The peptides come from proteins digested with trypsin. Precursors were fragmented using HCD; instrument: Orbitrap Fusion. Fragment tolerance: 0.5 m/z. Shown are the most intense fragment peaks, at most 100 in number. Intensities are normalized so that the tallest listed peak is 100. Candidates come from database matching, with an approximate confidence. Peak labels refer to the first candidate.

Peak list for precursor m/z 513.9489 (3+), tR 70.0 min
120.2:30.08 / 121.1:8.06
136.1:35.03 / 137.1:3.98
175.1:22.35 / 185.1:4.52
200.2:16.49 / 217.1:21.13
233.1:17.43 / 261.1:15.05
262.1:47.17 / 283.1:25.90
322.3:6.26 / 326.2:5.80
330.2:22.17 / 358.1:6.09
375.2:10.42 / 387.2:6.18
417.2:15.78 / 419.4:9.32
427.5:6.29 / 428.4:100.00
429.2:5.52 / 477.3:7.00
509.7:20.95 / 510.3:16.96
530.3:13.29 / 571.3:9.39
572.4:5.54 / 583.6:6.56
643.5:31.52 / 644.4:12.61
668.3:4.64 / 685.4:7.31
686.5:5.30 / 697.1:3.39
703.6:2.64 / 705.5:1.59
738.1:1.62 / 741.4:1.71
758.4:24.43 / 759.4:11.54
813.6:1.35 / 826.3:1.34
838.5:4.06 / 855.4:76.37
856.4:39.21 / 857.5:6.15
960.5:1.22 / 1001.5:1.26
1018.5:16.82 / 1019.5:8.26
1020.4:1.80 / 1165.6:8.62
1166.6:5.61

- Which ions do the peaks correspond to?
  y1 at 175.1, y3 at 417.2, y4 at 530.3, y5 at 643.5, y5++ at 322.3, y6 at 758.4, y7 at 855.4, y7++ at 428.4, y8 at 1018.5, y8++ at 509.7, y9 at 1165.6, y9++ at 583.6, y11++ at 697.1, b2 at 262.1, b3 at 375.2, b5 at 685.4, y7-NH3 at 838.5, y7-H2O++ at 419.4, b3-NH3 at 358.1, b5-NH3 at 668.3, immonium F at 120.2, immonium Y at 136.1, y5 M+1 at 644.4, y6 M+1 at 759.4, y7 M+1 at 856.4, y8 M+1 at 1019.5, y9 M+1 at 1166.6

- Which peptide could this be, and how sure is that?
  * FNIFYPDLINKR | 0.99

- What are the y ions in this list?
  y1, y3, y4, y5, y6, y7, y8, y9 and y11.

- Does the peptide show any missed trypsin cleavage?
  It contains 1, located after K11.

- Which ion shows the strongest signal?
  m/z 428.4 represents y7++, namely the last 7 residues (PDLINKR), charge 2+.

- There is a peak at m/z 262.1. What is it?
  The peak at m/z 262.1 is b2: the first 2 residues (FN), charge 1+.